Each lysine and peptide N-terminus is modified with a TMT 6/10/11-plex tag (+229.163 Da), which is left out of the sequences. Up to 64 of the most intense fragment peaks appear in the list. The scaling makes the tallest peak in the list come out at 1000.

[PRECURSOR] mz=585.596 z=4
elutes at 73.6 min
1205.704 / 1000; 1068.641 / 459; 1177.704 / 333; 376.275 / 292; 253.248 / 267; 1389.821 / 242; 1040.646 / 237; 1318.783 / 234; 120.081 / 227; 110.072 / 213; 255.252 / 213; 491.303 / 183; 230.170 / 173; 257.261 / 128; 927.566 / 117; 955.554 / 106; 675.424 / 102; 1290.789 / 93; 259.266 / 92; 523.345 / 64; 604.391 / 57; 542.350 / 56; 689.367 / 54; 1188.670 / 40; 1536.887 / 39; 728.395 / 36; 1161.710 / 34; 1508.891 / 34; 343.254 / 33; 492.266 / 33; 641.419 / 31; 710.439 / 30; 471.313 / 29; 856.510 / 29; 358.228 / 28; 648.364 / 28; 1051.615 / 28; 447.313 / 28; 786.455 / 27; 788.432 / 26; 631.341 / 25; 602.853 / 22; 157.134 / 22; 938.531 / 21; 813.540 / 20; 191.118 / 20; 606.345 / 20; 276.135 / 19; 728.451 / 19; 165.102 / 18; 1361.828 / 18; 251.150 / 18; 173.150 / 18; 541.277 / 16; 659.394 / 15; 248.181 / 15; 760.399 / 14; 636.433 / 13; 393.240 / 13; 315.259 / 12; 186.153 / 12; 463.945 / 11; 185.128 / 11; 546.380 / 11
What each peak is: 376.275 = y1 +K, 491.303 = y2 +D, 604.391 = y3 +L, 675.424 = y4 +A, 492.266 = b2 +FD, 648.364 = b3 +R, 955.554 = b6 +PPL, 1068.641 = b7 +L, 1205.704 = b8 +H, 1318.783 = b9 +L, 1389.821 = b10 +A, 463.945 = b10 3+, 1536.887 = b11 +F, 786.455 = y5-NH3, 393.240 = y5-H2O 2+, 631.341 = b3-NH3, 728.395 = b4-NH3, 938.531 = b6-NH3, 1051.615 = b7-NH3, 1188.670 = b8-NH3, 927.566 = a6, 1040.646 = a7, 1177.704 = a8, 1290.789 = a9, 1361.828 = a10, 1508.891 = a11, 157.134 = internal-LA-CO, 185.128 = internal-LA, 251.150 = internal-LH, 276.135 = internal-FQ, 110.072 = immonium H, 120.081 = immonium F, 230.170 = intact tag
Ranking: {"FDRPPLLHLAFQALDK": "99%"}
PTMs: only the fixed ones | Molecular formula: C105[13C]8H177N25[15N]2O26 | Backbone bonds with an ion: 12 of 15 | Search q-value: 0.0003 | Observed mass: 2338.355 Da | Residues whose order the peaks leave open: F1-D2, P4-L6
Likely interfering peptide: QLAVSAGFNLFK [z=3] - 471.313 = b2, 523.345 = y2, 542.350 = b3, 636.433 = y3, 641.419 = b4, 728.451 = b5, 856.510 = b7

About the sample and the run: The analysed material came from Lathyrus oleraceus subsp. oleraceus. Experimental condition: material: seed protein isolate. Proteolytic enzyme: trypsin. Analysis was carried out on Q Exactive.